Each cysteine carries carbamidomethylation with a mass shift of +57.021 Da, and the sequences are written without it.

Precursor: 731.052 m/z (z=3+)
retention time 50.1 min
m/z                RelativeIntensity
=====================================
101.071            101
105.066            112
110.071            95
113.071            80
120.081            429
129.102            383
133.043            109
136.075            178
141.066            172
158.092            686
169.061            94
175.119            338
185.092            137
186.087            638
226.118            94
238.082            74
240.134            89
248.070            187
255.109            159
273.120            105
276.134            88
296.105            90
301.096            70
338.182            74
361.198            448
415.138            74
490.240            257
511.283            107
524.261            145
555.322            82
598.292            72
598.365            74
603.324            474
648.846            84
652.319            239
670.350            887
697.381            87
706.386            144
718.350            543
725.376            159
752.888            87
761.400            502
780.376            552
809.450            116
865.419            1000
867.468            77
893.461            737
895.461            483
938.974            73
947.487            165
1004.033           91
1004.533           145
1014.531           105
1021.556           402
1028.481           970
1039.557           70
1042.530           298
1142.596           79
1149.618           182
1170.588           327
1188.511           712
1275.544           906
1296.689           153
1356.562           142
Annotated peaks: 175.119: y1 | 338.182: y2 | 524.261: y3 | 652.319: y4 | 780.376: y5 | 893.461: y6 | 1021.556: y7 | 511.283: y7 2+ | 1149.618: y8 | 1296.689: y9 | 648.846: y9 2+ | 761.400: y11 2+ | 947.487: y14 2+ | 1004.033: y15 2+ | 1039.557: y16 2+ | 185.092: b2 | 555.322: b5 | 670.350: b6 | 895.461: b8 | 1042.530: b9 | 1170.588: b10 | 706.386: b12 2+ | 158.092: y1-NH3 | 1004.533: y7-NH3 | 752.888: y11-NH3 2+ | 938.974: y14-NH3 2+ | 697.381: b12-H2O 2+ | 867.468: a8 | 1014.531: a9 | 1142.596: a10 | 725.376: parent-NH3 3+ | 226.118: internal-PQ | 276.134: internal-QF | 101.071: Q immonium | 120.081: F immonium | 136.075: Y immonium
First choice: [+42.0106]-AALTRDPQFQKLQQWYR
Confidence in the match: high, 99%
Other contenders: none in contention
PTMs: acetylation on the N-terminus | Formula: C100H151N29O27 | Bond coverage: 14 of 16 | Protein: Glucose-6-phosphate isomerase (GPI, P06744) | Protein positions: 2-18 | Neutral mass: 2190.134 Da | Order not fixed by the main ion series: T4-R5, P7-Q8
Probably mixed in: NASCYFDIEWR, 2+, precursor 730.82. Ions: 186.087: b2 | 273.120: b3 | 361.198: y2 | 490.240: y3 | 603.324: y4 | 718.350: y5 | 865.419: y6 | 1028.481: y7 | 1188.511: y8 | 1275.544: y9

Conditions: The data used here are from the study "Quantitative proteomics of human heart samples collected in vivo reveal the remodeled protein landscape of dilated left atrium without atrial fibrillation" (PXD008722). Derived from Homo sapiens. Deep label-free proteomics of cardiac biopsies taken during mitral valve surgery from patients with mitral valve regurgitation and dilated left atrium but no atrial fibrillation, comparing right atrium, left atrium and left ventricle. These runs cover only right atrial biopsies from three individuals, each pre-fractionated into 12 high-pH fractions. Conditions of this sample: material: right atrium biopsy; clinical group: mitral valve regurgitation; fraction: 6. Digested with trypsin. Recorded with HCD fragmentation (instrument: Q Exactive).